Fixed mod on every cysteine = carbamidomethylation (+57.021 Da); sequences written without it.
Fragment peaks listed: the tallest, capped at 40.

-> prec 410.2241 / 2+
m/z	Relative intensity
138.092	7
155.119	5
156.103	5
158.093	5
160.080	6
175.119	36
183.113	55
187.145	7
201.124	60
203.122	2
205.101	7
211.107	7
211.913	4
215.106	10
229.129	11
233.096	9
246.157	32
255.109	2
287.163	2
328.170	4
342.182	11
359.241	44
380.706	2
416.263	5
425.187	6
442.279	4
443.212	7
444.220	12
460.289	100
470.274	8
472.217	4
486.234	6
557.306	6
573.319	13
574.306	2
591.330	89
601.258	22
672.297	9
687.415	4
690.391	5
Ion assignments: 460.289 is y4, 591.330 is y5, 201.124 is a2, 359.241 is y3, 175.119 is y1, 246.157 is y2, 573.319 is y5-H2O, 229.129 is y2-NH3, 233.096 is int. MT, 211.107 is b2-H2O, 205.101 is int. MT-CO, 158.093 is y1-NH3, 690.391 is y6, 442.279 is y4-H2O, 574.306 is y5-NH3, 287.163 is y5-H2O^2
Ranking:
* EVMTLAR, 99%
Chemical formula: C34H62N10O11S
Monoisotopic mass: 818.4320 Da
Precursor mass error: +2.0 ppm
Share of listed intensity explained: 67%
Bond coverage: 6 of 6
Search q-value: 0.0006
Protein match: Lon protease (lon, P0C113)
Position in protein: 558-564
Species: Brucella abortus

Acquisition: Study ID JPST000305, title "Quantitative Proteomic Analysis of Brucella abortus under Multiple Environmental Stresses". Source organism: Brucella abortus. The sample: strain: 104-M; material: cells. Digestion: trypsin. The mass spectrometer used for acquisition was Q Exactive.